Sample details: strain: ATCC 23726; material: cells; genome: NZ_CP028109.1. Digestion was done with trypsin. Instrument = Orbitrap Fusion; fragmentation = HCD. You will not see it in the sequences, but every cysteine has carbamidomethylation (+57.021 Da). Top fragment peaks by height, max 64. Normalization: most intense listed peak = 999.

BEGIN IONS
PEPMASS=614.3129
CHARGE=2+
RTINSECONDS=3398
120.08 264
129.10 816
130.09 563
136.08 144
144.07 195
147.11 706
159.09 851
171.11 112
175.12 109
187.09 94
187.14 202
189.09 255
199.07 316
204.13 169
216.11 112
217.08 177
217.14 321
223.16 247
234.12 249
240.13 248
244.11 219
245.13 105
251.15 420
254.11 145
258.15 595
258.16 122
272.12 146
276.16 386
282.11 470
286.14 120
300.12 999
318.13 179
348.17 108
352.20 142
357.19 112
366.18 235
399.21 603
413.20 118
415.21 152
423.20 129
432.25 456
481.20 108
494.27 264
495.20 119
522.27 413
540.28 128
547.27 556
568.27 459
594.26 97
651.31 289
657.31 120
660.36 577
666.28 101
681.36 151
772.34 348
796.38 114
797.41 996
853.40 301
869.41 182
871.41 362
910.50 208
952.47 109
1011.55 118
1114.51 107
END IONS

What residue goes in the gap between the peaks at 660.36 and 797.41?
The gap equals 137.05 and corresponds to histidine (H), which has a residue mass of 137.06.

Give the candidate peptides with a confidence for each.
N(+0.98)TTIHIDGVEK (99%)

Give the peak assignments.
129.10 (y1-H2O) | 130.09 (y1-NH3) | 147.11 (y1) | 189.09 (a2) | 199.07 (b2-H2O) | 217.08 (b2) | 223.16 (int IH-CO) | 251.15 (int IH) | 258.15 (y2-H2O) | 272.12 (int DGV) | 276.16 (y2) | 286.14 (int IDG) | 300.12 (b3-H2O) | 318.13 (b3) | 352.20 (int TIH) | 366.18 (int HID) | 399.21 (y7++) | 413.20 (b4-H2O) | 423.20 (int HIDG) | 432.25 (y4) | 540.28 (a5) | 547.27 (y5) | 568.27 (b5) | 660.36 (y6) | 681.36 (b6) | 796.38 (b7) | 797.41 (y7) | 853.40 (b8) | 910.50 (y8) | 952.47 (b9) | 1011.55 (y9)

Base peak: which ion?
For m/z 300.12, the assignment is b3-H2O: the first 3 residues (NTT), charge 1+ after loss of water.

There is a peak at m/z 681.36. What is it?
Identity of m/z 681.36: b6 - the first 6 residues (NTTIHI), charge 1+.

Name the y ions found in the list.
y1, y2, y4, y5, y6, y7, y8 and y9.

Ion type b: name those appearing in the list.
b2, b3, b5, b6, b7, b8 and b9.